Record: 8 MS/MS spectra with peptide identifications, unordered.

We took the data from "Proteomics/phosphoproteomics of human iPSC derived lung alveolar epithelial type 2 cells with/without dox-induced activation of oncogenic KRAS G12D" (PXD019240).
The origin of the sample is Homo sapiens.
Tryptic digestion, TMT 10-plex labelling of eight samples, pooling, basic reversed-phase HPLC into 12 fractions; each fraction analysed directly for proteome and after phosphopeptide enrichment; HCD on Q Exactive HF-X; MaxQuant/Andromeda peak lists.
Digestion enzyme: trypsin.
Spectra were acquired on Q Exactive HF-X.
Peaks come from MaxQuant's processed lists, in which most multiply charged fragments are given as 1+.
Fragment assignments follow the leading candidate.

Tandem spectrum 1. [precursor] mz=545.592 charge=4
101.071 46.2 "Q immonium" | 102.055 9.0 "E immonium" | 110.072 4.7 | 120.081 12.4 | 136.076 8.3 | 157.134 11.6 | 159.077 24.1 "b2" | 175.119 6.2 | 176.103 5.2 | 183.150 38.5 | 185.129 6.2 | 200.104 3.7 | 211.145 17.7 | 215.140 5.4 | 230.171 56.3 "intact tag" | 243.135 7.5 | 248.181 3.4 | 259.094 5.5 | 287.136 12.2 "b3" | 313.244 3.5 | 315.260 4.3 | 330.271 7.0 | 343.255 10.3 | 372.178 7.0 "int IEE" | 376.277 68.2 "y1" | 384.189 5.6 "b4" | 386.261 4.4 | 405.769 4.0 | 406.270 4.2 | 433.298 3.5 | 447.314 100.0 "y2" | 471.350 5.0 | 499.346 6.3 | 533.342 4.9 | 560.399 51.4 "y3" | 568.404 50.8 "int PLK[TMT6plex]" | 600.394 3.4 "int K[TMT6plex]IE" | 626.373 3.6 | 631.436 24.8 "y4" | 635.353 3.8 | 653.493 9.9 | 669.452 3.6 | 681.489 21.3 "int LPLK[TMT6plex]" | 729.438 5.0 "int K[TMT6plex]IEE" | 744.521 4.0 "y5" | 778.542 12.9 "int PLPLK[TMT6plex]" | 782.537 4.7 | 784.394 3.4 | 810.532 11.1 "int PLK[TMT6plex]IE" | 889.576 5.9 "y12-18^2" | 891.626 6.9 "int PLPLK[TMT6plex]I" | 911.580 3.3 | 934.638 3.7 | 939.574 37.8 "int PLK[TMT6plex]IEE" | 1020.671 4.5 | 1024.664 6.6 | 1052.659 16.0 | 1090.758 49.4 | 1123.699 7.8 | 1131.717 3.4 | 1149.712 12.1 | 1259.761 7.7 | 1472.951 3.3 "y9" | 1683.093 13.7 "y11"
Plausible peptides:
  SAQPLPLK[TMT6plex]IEELALAK[TMT6plex] (prob. 0.99)
Protein's organism: Homo sapiens

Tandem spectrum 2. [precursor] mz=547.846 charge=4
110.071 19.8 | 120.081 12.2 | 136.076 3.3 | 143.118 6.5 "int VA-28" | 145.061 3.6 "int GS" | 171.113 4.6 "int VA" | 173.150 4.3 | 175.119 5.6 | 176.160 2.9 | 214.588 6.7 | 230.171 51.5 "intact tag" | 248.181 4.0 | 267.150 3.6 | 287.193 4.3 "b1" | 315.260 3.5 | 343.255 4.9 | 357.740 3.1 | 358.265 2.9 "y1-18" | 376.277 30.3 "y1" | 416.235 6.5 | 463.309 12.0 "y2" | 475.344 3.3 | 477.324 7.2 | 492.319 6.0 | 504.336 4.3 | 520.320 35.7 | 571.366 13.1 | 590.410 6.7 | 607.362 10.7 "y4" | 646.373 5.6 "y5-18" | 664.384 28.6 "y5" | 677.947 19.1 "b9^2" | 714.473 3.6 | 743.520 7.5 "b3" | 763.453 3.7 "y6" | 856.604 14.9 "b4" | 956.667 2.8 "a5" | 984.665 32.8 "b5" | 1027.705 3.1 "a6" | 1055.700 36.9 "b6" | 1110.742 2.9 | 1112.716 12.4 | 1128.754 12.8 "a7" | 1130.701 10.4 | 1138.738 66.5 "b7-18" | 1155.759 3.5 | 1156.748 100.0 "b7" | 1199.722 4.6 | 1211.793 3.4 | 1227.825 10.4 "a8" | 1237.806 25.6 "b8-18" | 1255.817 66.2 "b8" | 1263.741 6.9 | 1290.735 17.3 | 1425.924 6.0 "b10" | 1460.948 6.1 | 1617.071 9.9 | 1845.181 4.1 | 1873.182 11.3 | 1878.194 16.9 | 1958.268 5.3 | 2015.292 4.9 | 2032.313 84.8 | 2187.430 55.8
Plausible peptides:
  [TMT6plex]-GK[TMT6plex]VLQATVVAVGSGSK[TMT6plex] (prob. 0.99)
Protein's organism: Homo sapiens
Cleavage: one end was not made by the enzyme

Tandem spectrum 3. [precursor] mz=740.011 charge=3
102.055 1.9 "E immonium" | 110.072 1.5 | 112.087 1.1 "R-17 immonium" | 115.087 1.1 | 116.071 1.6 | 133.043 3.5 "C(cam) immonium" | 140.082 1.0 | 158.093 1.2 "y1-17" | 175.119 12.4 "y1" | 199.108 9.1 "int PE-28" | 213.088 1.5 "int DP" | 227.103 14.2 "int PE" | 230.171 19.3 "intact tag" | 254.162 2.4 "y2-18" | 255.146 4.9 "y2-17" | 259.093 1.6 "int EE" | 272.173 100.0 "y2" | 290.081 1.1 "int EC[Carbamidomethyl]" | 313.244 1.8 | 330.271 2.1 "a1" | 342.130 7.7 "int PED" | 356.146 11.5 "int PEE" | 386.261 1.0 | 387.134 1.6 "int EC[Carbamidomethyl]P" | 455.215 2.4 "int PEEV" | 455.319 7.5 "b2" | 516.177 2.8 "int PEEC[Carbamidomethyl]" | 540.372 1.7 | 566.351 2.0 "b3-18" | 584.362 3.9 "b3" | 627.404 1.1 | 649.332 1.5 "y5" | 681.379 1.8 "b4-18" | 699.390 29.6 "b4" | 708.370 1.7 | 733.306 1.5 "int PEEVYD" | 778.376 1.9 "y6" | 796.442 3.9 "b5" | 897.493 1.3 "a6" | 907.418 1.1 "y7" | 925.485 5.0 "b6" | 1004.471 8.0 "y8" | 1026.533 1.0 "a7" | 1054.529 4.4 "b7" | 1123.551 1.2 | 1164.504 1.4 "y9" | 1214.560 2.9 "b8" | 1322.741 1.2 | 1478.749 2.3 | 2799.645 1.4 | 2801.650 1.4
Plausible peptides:
  K[TMT6plex]PEDPEEC[Carbamidomethyl]PEEVYDPR (prob. 0.85)
  [TMT6plex]-KPEDPEEC[Carbamidomethyl]PEEVYDPR (prob. 0.10)
Protein's organism: Homo sapiens

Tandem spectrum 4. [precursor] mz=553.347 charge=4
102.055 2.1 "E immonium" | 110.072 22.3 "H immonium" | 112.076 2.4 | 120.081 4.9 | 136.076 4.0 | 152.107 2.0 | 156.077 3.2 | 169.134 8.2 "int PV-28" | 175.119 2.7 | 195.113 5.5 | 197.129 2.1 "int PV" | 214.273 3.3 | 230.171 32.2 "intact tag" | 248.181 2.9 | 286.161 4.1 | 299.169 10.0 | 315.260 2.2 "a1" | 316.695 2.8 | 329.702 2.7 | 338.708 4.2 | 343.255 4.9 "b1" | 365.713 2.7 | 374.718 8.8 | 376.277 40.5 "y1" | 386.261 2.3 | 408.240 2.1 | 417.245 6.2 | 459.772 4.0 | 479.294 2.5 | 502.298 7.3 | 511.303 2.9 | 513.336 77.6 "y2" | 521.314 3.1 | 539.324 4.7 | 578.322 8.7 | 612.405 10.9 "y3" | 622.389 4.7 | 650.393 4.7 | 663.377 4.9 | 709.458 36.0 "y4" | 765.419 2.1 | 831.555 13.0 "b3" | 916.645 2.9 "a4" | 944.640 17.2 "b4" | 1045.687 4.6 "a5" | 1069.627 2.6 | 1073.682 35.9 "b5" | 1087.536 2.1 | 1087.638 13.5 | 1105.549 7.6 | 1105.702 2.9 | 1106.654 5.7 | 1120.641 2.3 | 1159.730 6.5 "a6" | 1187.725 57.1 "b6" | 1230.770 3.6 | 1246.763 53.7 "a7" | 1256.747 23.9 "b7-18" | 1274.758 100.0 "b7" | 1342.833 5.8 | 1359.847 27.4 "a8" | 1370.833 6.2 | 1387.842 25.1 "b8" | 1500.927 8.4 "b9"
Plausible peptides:
  [TMT6plex]-LMK[TMT6plex]LENSIIPVHK[TMT6plex] isolated at M+1 (prob. 0.99)
Protein's organism: Homo sapiens

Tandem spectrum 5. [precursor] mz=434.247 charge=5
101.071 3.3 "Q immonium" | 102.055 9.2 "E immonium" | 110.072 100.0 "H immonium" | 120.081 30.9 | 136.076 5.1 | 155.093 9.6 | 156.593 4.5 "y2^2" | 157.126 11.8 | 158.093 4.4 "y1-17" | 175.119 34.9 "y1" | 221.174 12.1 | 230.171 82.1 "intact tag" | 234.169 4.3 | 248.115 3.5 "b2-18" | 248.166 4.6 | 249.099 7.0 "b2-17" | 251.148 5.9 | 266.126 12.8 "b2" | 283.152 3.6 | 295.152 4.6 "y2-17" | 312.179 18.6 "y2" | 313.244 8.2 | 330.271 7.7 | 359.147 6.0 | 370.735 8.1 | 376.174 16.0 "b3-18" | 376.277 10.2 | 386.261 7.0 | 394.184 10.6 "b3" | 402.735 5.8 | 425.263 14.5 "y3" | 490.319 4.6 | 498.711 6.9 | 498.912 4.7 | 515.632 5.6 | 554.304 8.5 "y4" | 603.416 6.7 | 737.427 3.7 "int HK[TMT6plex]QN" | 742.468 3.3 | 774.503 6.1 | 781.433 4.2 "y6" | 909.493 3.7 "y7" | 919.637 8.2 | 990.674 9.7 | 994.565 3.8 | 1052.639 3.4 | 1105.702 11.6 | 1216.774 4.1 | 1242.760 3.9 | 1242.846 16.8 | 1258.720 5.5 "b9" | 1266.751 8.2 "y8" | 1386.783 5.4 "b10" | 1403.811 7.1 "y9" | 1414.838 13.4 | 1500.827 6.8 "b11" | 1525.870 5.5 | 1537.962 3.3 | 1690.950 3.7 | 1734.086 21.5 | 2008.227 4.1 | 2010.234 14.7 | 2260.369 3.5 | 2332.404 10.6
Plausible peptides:
  HQQLSGLHK[TMT6plex]QNLEIHR (prob. 0.99)
Protein's organism: Homo sapiens

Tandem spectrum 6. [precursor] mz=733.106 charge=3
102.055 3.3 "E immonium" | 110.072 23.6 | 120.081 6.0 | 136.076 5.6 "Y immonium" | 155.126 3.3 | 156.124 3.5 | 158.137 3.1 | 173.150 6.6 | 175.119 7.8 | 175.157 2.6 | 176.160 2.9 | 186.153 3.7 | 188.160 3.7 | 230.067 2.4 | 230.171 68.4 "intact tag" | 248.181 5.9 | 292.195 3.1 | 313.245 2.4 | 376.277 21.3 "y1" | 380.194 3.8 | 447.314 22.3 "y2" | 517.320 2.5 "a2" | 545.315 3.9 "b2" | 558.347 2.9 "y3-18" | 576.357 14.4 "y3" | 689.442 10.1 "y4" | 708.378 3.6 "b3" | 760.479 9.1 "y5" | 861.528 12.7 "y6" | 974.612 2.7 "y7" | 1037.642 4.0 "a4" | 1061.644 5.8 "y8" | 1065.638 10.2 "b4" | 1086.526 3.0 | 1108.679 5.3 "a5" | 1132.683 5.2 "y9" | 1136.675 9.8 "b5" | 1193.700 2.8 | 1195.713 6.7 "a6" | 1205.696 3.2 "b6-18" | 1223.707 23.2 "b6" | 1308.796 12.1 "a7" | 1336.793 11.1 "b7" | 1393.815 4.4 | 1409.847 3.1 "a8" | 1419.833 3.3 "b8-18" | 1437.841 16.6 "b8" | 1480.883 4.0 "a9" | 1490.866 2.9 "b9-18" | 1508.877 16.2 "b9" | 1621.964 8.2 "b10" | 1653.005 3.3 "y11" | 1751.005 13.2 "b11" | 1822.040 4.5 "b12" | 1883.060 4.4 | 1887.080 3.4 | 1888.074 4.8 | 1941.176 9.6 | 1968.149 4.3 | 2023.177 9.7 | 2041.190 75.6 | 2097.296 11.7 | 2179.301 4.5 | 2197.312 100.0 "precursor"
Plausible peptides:
  [TMT6plex]-SK[Succinyl]YK[TMT6plex]ASITALEAK[TMT6plex] (prob. 0.90)
Protein's organism: Homo sapiens

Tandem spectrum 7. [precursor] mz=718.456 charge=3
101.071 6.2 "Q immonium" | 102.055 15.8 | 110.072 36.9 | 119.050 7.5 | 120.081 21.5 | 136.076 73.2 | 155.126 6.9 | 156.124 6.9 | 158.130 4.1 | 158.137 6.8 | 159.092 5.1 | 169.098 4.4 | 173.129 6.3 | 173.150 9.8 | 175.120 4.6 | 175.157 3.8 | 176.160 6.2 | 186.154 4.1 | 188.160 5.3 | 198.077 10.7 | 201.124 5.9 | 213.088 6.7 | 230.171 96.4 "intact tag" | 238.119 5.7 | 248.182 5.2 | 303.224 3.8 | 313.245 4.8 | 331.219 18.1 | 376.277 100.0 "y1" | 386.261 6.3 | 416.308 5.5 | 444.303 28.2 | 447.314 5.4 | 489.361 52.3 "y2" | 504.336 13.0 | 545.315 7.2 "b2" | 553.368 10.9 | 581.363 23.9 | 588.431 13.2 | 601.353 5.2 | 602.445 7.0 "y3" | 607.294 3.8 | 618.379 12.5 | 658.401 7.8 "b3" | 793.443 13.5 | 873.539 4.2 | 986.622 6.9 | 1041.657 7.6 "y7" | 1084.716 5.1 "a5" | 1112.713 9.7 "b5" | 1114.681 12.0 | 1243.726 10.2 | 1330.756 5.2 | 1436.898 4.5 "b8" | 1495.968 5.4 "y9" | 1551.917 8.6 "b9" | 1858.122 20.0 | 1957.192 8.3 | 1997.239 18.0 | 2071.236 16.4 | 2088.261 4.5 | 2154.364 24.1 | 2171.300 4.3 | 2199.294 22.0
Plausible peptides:
  [TMT6plex]-SK[Succinyl]LPK[TMT6plex]PVQDLIK[TMT6plex] (prob. 0.90)
Protein's organism: Homo sapiens

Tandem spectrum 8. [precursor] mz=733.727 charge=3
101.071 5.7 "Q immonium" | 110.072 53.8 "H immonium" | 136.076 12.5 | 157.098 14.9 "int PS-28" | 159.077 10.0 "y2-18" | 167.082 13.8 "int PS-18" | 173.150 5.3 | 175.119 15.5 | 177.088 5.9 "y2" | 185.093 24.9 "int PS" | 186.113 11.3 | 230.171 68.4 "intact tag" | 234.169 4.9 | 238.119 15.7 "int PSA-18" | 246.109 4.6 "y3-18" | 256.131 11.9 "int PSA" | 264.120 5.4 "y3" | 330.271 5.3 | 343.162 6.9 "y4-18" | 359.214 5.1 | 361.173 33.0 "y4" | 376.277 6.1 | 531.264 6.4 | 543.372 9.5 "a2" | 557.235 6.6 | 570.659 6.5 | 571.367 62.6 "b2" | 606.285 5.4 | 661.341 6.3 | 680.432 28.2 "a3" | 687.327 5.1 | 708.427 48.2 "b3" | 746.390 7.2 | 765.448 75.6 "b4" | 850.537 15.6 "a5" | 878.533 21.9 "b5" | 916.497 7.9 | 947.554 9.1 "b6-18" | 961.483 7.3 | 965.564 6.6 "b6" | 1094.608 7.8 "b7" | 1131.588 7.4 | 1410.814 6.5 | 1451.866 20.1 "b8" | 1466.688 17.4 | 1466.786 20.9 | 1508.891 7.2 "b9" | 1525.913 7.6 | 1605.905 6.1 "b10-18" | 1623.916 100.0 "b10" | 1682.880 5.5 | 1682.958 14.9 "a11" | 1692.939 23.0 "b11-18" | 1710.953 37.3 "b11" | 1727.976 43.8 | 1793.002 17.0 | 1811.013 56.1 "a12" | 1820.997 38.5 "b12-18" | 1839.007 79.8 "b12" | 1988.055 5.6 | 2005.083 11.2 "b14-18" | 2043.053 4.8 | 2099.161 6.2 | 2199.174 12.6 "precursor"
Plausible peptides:
  [TMT6plex]-IK[Succinyl]HGLSEK[TMT6plex]GDSQPSAS (prob. 0.90)
Protein's organism: Homo sapiens